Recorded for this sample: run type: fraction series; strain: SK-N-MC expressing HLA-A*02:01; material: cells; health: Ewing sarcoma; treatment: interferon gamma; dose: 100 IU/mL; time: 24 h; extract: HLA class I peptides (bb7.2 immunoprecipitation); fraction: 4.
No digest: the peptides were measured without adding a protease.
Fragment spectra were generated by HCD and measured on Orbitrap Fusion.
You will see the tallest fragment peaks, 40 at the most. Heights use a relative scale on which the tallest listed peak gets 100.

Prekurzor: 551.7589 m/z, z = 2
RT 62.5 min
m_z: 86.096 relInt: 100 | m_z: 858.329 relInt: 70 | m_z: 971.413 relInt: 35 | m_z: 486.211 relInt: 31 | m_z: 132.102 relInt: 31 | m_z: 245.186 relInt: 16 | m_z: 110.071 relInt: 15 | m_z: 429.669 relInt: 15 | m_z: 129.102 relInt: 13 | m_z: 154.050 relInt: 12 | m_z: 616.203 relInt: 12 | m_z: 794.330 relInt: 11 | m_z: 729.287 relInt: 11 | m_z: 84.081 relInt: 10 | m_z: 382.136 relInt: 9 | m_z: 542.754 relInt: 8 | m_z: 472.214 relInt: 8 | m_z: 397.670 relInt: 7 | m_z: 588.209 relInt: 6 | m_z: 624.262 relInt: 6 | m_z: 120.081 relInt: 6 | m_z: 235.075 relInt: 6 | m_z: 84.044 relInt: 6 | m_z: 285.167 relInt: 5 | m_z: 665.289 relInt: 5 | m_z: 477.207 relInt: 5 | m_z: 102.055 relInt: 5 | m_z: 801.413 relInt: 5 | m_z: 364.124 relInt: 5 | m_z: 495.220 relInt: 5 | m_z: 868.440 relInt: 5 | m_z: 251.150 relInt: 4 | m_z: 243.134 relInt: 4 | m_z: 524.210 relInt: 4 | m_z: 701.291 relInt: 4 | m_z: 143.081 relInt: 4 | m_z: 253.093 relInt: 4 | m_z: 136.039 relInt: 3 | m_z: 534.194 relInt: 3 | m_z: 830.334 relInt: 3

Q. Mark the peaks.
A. 132.102: y1; 245.186: y2; 868.440: y7; 235.075: b2; 616.203: b5; 729.287: b6; 858.329: b7; 429.669: b7++; 971.413: b8; 486.211: b8++; 665.289: b6-CH4SO; 794.330: b7-CH4SO; 477.207: b8-H2O++; 588.209: a5; 701.291: a6; 830.334: a7; 542.754: precursor-H2O++; 243.134: int(LE); 251.150: int(HL); 253.093: int(DH); 364.124: int(EDH-H2O); 382.136: int(EDH); 495.220: int(EDHL); 84.044: imm E-H2O; 86.096: imm L/I; 102.055: imm E; 110.071: imm H

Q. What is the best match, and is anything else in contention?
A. SM[+15.9949]EDHLEIL, probability 99%

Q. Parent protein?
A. DNA polymerase delta subunit 2 (POLD2, P49005), residues 357 to 365.